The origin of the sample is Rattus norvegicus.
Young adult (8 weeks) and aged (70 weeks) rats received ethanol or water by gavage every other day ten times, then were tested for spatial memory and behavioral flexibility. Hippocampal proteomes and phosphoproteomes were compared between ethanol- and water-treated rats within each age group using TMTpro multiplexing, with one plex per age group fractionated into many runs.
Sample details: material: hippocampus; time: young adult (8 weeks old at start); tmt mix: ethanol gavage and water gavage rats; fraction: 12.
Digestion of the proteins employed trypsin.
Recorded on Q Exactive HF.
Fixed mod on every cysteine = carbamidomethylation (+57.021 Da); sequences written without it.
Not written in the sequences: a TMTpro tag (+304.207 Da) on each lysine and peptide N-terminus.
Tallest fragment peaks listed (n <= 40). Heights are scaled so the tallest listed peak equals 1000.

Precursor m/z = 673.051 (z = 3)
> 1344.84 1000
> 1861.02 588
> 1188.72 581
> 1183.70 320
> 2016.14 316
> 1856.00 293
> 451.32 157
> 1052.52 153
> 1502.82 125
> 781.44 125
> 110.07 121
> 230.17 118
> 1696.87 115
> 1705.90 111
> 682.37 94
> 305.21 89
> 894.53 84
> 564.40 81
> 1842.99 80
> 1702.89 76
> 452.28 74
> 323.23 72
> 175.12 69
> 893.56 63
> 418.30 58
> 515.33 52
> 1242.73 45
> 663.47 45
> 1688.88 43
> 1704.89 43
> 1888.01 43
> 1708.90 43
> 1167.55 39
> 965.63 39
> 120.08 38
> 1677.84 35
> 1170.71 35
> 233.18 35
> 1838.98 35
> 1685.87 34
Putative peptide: LKDNYMEILNR - good, 90%
Molecular formula: C77[13C]14H151N19[15N]4O25S; Monoisotopic mass: 2016.1323 Da; Observed mass: 2016.131 Da; Residues the ladder does not order: N4-Y5, M6-E7, I8-N10
Interpreted peaks:
> 1344.84 1000 (unknown)
> 1861.02 588 (unknown)
> 1188.72 581 (unknown)
> 1183.70 320 (unknown)
> 2016.14 316 (unknown)
> 1856.00 293 (unknown)
> 451.32 157 (unknown)
> 1052.52 153 (y8)
> 1502.82 125 (b7)
> 781.44 125 (unknown)
> 110.07 121 (unknown)
> 230.17 118 (unknown)
> 1696.87 115 (unknown)
> 1705.90 111 (unknown)
> 682.37 94 (unknown)
> 305.21 89 (whole tag)
> 894.53 84 (unknown)
> 564.40 81 (unknown)
> 1842.99 80 (unknown)
> 1702.89 76 (unknown)
> 452.28 74 (unknown)
> 323.23 72 (unknown)
> 175.12 69 (y1)
> 893.56 63 (unknown)
> 418.30 58 (b1)
> 515.33 52 (y4)
> 1242.73 45 (b5)
> 663.47 45 (unknown)
> 1688.88 43 (unknown)
> 1704.89 43 (unknown)
> 1888.01 43 (unknown)
> 1708.90 43 (unknown)
> 1167.55 39 (y9)
> 965.63 39 (b3)
> 120.08 38 (unknown)
> 1677.84 35 (unknown)
> 1170.71 35 (unknown)
> 233.18 35 (unknown)
> 1838.98 35 (unknown)
> 1685.87 34 (unknown)